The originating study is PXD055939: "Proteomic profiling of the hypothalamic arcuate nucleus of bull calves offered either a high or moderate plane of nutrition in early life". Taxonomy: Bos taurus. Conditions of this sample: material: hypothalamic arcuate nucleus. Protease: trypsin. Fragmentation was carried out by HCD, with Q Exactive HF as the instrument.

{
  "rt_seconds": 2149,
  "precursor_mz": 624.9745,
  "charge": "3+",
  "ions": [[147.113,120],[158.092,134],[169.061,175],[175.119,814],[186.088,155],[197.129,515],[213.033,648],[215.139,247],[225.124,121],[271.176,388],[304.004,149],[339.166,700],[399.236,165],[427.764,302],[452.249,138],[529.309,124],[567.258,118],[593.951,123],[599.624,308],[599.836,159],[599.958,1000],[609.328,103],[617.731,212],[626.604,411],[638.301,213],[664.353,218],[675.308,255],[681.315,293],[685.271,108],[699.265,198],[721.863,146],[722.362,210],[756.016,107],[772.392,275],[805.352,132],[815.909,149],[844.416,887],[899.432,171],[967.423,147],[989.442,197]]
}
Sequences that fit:
1) GQGSTDEGTADERAPLIR 0.90
Modifications: none
Chemical formula: C75H125N25O31
Calculated mass: 1871.8973 Da
Precursor mass error: +2.3 ppm
Explained intensity: 38%
Bond coverage: 8 of 17
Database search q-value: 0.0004
Protein match: SCARB2 protein (SCARB2, A6QQP4)
Position in protein: 460-477
Protein's organism: Bos taurus
Measured neutral mass: 1871.902 Da
Fragment matches: y1+ +R = 175.119, y7++ = 427.764, y11++ = 599.836, y12++ +E = 664.353, y13++ +D = 721.863, y14++ +T = 772.392, y15++ +S = 815.909, y16++ +G = 844.416, b2+ +GQ = 186.088, y2-NH3+ = 271.176, y17-H2O++ = 899.432, b2-NH3+ = 169.061, a2+ = 158.092, y13++ M+1 = 722.362